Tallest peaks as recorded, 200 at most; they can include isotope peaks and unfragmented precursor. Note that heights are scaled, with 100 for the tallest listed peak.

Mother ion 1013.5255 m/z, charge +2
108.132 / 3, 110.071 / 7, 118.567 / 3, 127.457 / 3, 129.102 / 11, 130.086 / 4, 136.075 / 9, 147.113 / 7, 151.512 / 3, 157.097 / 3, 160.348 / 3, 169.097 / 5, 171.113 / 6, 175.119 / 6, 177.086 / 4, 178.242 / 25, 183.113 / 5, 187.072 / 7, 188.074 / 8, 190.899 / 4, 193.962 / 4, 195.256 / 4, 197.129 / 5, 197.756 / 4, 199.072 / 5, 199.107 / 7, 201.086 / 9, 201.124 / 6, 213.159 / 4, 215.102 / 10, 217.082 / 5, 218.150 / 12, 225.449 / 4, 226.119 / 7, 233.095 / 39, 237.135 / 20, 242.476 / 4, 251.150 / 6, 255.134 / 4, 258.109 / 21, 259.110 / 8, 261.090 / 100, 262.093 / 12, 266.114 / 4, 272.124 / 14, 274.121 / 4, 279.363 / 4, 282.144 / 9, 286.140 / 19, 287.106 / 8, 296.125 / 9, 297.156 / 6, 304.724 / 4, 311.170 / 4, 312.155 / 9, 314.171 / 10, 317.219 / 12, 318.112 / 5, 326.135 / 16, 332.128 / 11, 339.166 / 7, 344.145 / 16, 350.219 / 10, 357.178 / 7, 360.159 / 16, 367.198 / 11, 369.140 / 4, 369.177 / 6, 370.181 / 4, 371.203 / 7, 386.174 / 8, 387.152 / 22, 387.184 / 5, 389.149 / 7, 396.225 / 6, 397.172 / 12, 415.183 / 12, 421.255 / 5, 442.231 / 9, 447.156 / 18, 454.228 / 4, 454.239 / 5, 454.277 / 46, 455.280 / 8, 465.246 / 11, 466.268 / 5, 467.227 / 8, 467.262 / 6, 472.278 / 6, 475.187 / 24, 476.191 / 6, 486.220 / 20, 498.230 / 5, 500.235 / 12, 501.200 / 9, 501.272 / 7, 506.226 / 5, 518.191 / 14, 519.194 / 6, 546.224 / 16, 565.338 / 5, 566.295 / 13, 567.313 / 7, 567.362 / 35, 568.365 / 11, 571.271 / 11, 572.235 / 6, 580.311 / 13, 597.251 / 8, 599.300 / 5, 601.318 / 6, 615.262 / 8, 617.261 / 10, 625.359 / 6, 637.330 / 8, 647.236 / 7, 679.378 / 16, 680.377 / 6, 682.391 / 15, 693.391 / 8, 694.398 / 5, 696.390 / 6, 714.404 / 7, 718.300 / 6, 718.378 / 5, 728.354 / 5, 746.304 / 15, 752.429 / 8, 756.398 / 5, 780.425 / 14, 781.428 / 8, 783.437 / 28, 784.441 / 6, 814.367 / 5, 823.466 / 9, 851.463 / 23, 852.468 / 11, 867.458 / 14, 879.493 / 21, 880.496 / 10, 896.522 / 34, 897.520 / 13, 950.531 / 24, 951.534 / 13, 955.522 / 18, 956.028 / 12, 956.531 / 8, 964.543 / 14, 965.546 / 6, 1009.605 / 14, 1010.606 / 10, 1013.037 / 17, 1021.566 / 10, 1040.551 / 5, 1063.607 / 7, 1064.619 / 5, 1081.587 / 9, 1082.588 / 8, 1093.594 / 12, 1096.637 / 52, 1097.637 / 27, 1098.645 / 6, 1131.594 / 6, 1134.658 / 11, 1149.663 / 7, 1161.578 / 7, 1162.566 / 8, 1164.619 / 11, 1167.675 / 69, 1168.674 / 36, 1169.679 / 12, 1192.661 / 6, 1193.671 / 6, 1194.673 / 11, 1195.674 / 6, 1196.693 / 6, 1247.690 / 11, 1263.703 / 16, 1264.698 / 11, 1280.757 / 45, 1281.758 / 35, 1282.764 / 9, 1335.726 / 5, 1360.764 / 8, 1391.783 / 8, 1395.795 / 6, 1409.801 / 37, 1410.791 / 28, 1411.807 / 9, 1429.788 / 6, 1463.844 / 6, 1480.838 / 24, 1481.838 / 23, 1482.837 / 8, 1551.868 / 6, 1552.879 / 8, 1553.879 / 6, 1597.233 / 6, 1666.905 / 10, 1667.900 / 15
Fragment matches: 147.113 -> y1 +K, 218.150 -> y2 +A, 317.219 -> y3 +V, 454.277 -> y4 +H, 567.362 -> y5 +L, 682.391 -> y6 +D, 783.437 -> y7 +T, 896.522 -> y8 +L, 1009.605 -> y9 +L, 1096.637 -> y10 +S, 1167.675 -> y11 +A, 1280.757 -> y12 +L, 1409.801 -> y13 +E, 1480.838 -> y14 +A, 1551.868 -> y15 +A, 1666.905 -> y16 +D, 261.090 -> b2 +ME, 360.159 -> b3 +V, 475.187 -> b4 +D, 546.224 -> b5 +A, 617.261 -> b6 +A, 746.304 -> b7 +E, 129.102 -> y1-H2O, 130.086 -> y1-NH3, 201.124 -> y2-NH3, 879.493 -> y8-NH3, 1149.663 -> y11-H2O, 1391.783 -> y13-H2O, 233.095 -> a2, 171.113 -> internal VA, 187.072 -> internal DA, 199.072 -> internal TD-H2O, 201.086 -> internal AE, 215.102 -> internal VD, 217.082 -> internal TD, 237.135 -> internal HV, 251.150 -> internal LH, 258.109 -> internal DAA, 272.124 -> internal AAE, 286.140 -> internal VDA, 314.171 -> internal AEL, 326.135 -> internal EVD-H2O, 344.145 -> internal EVD, 350.219 -> internal LHV, 357.178 -> internal VDAA, 387.152 -> internal DAAE, 415.183 -> internal EVDA, 421.255 -> internal LHVA, 465.246 -> internal DLHV, 467.227 -> internal TDLH, 110.071 -> immonium H, 259.110 -> internal DAA isotope, 262.093 -> b2 isotope, 455.280 -> y4 isotope, 476.191 -> b4 isotope, 568.365 -> y5 isotope, 784.441 -> y7 isotope, 880.496 -> y8-NH3 isotope, 897.520 -> y8 isotope, 1010.606 -> y9 isotope, 1097.637 -> y10 isotope, 1098.645 -> y10 2nd isotope, 1168.674 -> y11 isotope, 1169.679 -> y11 2nd isotope, 1281.758 -> y12 isotope, 1282.764 -> y12 2nd isotope, 1481.838 -> y14 isotope, 1482.837 -> y14 2nd isotope, 1552.879 -> y15 isotope, 1553.879 -> y15 2nd isotope, 1667.900 -> y16 isotope
Putative IDs:
- MEVDAAELASLLTDLHVAK, 99%
PTMs: none
Elemental formula: C88H148N22O30S
Matched intensity: 54%
Bonds covered: 17 of 18
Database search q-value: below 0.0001
Source protein: SusE outer membrane protein domain-containing protein (CTI16_01185, A0AAJ3RIB7)
Location: 100-118
Precursor neutral mass: 2025.036 Da

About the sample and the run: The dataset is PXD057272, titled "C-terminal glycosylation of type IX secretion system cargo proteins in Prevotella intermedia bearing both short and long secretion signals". In terms of species, the sample is from Prevotella intermedia ATCC 25611 = DSM 20706. The proteins underwent trypsin digestion. Instrument: Orbitrap Fusion Lumos.